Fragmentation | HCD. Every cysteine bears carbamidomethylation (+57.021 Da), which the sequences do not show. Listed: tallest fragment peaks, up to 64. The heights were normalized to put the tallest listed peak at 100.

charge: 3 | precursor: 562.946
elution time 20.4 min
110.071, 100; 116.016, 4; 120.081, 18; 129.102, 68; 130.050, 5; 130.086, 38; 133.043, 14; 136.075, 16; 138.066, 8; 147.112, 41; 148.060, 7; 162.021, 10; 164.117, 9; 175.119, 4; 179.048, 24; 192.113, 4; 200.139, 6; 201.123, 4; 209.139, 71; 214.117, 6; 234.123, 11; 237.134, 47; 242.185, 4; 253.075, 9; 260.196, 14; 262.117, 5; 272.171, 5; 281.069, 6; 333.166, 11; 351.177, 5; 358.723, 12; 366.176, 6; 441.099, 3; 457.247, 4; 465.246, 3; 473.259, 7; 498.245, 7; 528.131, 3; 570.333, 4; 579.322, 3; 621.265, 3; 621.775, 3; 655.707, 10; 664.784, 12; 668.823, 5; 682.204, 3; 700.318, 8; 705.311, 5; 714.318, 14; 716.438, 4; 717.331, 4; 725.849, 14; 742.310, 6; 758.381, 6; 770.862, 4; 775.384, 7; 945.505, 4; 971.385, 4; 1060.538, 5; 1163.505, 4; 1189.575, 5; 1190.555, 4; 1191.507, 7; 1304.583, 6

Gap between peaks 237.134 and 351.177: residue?
The gap amounts to 114.043; the matching residue is asparagine (N) at residue mass 114.043.

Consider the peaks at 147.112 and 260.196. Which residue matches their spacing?
gap=113.084; residue=leucine or isoleucine (L/I); residue mass=113.084

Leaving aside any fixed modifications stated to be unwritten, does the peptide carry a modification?
No.

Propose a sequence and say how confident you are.
HVNFEDNDNRSVLK, 99%

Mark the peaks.
immonium H 110.071, immonium F 120.081, y1-H2O 129.102, y1-NH3 130.086, y1 147.112, a2 209.139, int VN 214.117, int NF-CO 234.123, b2 237.134, y2-H2O 242.185, y2 260.196, int NF 262.117, b3-H2O 333.166, b3 351.177, y6^2 358.723, y8^2 473.259, b4 498.245, b10^2 621.265, b11^2 664.784, y11^2 668.823, b12-H2O^2 705.311, b12^2 714.318, y6 716.438, y12-NH3^2 717.331, y12^2 725.849, b6 742.310, b13^2 770.862, y13^2 775.384, y8 945.505, b8 971.385, y9 1060.538, y10 1189.575

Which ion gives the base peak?
That peak, m/z 110.071, is immonium H: the immonium ion of histidine.

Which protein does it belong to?
Carbonic anhydrase 1 (CA1, P00915), residues 68 to 81.